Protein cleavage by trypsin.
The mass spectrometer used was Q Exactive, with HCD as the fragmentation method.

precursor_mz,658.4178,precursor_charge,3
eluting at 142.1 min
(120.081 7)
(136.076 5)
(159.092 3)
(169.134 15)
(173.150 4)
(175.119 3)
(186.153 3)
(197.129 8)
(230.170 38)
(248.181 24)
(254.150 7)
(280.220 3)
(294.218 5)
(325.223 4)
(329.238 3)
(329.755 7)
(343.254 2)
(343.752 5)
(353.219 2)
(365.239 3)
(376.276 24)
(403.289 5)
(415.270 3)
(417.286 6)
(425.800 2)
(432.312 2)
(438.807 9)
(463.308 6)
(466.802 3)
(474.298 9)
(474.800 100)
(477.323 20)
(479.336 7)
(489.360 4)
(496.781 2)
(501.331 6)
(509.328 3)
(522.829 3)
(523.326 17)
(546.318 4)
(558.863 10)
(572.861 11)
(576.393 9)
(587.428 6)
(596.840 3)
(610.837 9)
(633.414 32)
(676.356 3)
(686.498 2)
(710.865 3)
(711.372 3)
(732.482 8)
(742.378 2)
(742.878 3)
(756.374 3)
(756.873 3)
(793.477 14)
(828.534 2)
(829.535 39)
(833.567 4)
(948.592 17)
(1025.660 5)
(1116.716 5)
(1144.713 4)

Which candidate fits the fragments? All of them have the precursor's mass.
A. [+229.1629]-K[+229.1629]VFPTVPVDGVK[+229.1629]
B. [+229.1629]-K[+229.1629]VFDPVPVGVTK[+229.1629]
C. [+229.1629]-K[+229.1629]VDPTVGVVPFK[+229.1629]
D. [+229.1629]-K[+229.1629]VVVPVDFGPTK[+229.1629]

The peptide is [+229.1629]-K[+229.1629]VFDPVPVGVTK[+229.1629] (B).

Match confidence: 0.99
Assignments: 474.800 -> b4++, 829.535 -> y6, 230.170 -> whole tag, 633.414 -> y4, 376.276 -> y1, 477.323 -> y2, 948.592 -> b4, 523.326 -> b5++, 169.134 -> internal PV-CO, 572.861 -> b6++, 576.393 -> y3, 197.129 -> internal PV, 732.482 -> y5, 254.150 -> internal PVG, 120.081 -> immonium F, 417.286 -> b3++, 587.428 -> b1, 294.218 -> b1++, 343.752 -> b2++, 1116.716 -> a6, 1025.660 -> y8, 1144.713 -> b6, 833.567 -> b3, 415.270 -> y6++, 686.498 -> b2, 353.219 -> internal VPVG